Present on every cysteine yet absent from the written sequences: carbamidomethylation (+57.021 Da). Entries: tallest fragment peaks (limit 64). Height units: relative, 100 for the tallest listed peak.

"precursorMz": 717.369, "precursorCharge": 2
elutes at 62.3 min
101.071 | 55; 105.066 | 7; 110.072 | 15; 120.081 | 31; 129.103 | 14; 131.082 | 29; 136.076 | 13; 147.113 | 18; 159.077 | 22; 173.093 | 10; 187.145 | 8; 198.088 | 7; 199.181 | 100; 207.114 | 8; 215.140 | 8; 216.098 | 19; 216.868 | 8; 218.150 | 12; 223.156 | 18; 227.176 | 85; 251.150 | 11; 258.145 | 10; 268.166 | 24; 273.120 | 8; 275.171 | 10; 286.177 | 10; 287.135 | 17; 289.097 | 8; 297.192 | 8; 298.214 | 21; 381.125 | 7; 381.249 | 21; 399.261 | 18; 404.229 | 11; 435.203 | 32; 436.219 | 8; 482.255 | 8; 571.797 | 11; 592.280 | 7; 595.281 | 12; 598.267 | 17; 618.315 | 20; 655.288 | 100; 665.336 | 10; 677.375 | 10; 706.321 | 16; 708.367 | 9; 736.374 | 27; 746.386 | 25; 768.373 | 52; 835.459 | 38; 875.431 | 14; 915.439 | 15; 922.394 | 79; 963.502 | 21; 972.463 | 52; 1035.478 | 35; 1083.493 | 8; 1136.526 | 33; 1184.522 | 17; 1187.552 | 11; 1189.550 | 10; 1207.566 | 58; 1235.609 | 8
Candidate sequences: {"ILATLSENNMEAK": "firm, 99%"}
Intensity explained: 41%
Bonds covered: 8 of 12
Precursor neutral mass: 1432.723 Da
Residues whose order the peaks leave open: S6-E7, N9-E11
Identified fragments:
ion	m/z
y1	147.113
y2	218.150
y5	592.280
y6	706.321
y8	922.394
y9	1035.478
y10	1136.526
y11	1207.566
b2	227.176
b3	298.214
b4	399.261
y1-18	129.103
y11-18	1189.550
y11-18^2	595.281
b4-18	381.249
a2	199.181
precursor-18^2	708.367
internal LAT-18	268.166
internal LAT	286.177
Another precursor seems to contribute: SAQLQHAVQSQGFIGYCQK (3+, m/z 717.36): b2 159.077, y2 275.171, b3 287.135, y3 435.203, y4 598.267, y5 655.288, b6 665.336, b7 736.374, y6 768.373, y7 915.439, b9 963.502, y8 972.463, y10 1187.552, b12 1235.609

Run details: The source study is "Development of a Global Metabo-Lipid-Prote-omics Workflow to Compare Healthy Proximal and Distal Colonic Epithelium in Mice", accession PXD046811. The analysed material came from Mus musculus. Sample conditions: genotype: wild type; health: healthy. Protease used: trypsin. Spectra were acquired by HCD fragmentation; the instrument was Q Exactive HF-X.